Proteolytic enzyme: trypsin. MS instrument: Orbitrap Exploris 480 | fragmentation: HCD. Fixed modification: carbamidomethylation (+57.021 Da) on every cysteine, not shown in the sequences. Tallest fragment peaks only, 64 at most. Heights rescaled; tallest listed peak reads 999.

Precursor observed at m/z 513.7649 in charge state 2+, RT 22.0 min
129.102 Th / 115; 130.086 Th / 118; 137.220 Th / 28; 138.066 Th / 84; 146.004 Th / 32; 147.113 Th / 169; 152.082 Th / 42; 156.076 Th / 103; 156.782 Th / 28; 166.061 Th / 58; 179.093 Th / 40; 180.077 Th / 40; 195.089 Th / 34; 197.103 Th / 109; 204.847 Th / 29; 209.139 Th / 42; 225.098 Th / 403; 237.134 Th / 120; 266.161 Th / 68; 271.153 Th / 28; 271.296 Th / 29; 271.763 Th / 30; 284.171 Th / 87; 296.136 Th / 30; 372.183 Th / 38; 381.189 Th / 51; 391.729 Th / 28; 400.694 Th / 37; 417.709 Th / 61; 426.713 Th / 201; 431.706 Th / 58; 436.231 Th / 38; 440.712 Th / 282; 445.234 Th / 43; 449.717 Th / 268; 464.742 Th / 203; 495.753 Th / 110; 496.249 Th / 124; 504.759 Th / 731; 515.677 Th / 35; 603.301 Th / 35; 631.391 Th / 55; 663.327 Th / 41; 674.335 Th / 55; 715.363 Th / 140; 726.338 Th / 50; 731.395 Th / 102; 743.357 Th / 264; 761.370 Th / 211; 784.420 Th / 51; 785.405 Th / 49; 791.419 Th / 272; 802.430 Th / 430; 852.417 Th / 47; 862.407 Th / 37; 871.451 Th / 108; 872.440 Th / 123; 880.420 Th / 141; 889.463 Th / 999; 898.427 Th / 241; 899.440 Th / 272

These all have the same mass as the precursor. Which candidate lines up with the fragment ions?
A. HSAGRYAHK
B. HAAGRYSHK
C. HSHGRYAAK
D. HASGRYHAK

Option: A; peptide: HSAGRYAHK.

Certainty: high, 99%
Annotation: 129.102 is y1-H2O | 130.086 is y1-NH3 | 147.113 is y1 | 197.103 is a2 | 225.098 is b2 | 266.161 is y2-H2O | 284.171 is y2 | 296.136 is b3 | 372.183 is b7^2 | 431.706 is b8-H2O^2 | 436.231 is y8-H2O^2 | 440.712 is b8^2 | 445.234 is y8^2 | 504.759 is p-H2O^2 | 715.363 is a7 | 726.338 is b7-NH3 | 731.395 is y6 | 743.357 is b7 | 785.405 is y7-NH3 | 802.430 is y7 | 852.417 is a8 | 862.407 is b8-H2O | 871.451 is y8-H2O | 872.440 is y8-NH3 | 880.420 is b8 | 889.463 is y8